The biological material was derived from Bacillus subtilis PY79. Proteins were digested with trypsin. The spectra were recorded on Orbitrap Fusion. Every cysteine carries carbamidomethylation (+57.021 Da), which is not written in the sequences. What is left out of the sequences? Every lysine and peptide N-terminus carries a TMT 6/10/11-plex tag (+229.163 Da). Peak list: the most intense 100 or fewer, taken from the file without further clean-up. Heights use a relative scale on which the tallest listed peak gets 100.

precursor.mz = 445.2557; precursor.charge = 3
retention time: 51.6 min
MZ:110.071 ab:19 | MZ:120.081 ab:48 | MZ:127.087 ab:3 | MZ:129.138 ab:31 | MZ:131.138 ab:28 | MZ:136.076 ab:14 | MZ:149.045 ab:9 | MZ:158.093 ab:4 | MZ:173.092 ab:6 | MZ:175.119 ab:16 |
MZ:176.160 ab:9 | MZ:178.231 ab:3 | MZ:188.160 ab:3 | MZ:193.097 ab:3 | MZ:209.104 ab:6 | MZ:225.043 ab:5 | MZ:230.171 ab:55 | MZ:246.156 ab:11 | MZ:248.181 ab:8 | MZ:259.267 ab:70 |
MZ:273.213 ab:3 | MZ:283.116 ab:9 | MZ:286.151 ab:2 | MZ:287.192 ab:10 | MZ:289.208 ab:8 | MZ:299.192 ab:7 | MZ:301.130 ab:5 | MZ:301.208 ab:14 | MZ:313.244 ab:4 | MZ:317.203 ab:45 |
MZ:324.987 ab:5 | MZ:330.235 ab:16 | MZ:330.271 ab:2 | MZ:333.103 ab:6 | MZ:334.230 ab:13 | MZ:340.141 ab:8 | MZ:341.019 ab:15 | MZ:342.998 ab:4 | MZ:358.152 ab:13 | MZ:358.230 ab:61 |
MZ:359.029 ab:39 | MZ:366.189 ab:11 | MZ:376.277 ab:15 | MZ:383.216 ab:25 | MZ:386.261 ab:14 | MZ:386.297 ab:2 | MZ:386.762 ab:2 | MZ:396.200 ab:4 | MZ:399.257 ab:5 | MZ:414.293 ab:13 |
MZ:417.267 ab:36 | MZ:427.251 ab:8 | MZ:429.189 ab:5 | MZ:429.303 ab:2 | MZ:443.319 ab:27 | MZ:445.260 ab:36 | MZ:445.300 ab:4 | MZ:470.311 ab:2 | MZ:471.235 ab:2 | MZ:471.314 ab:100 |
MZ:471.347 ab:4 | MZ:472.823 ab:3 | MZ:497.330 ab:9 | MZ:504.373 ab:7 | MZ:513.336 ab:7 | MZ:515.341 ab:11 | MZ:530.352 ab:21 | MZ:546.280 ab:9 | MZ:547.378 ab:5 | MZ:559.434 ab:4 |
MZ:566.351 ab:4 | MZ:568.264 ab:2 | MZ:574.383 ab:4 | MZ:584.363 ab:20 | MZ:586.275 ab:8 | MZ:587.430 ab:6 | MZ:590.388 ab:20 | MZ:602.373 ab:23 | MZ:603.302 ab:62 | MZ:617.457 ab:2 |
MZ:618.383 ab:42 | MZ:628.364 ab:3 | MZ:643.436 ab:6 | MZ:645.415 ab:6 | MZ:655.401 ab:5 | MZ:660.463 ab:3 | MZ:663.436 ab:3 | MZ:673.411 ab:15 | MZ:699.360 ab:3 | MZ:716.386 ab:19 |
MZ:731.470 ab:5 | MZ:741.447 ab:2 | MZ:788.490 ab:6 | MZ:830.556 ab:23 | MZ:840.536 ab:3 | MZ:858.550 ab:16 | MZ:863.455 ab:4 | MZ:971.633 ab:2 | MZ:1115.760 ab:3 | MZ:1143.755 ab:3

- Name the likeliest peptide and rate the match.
  GALFLGYHAR [almost certain]

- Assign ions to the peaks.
  * 175.119 = y1
* 246.156 = y2
* 383.216 = y3
* 546.280 = y4
* 603.302 = y5
* 716.386 = y6
* 863.455 = y7
* 287.192 = b1
* 358.230 = b2
* 471.314 = b3
* 618.383 = b4
* 731.470 = b5
* 788.490 = b6
* 158.093 = y1-NH3
* 366.189 = y3-NH3
* 586.275 = y5-NH3
* 699.360 = y6-NH3
* 330.235 = a2
* 443.319 = a3
* 590.388 = a4
* 445.260 = parent+++
* 209.104 = HA internal
* 301.130 = YH internal
* 358.152 = GYH internal
* 429.189 = GYHA internal
* 471.235 = LGYH internal
* 110.071 = immonium H
* 120.081 = immonium F
* 136.076 = immonium Y
* 230.171 = intact tag
* 129.138 = reporter
* 131.138 = reporter

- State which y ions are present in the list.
  y1, y2, y3, y4, y5, y6 and y7.

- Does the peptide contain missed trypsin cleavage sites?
  The peptide contains none.

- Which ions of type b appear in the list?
  b1, b2, b3, b4, b5 and b6.

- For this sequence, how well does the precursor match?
  With a calculated m/z of 445.2575, the error comes to -3.9 ppm.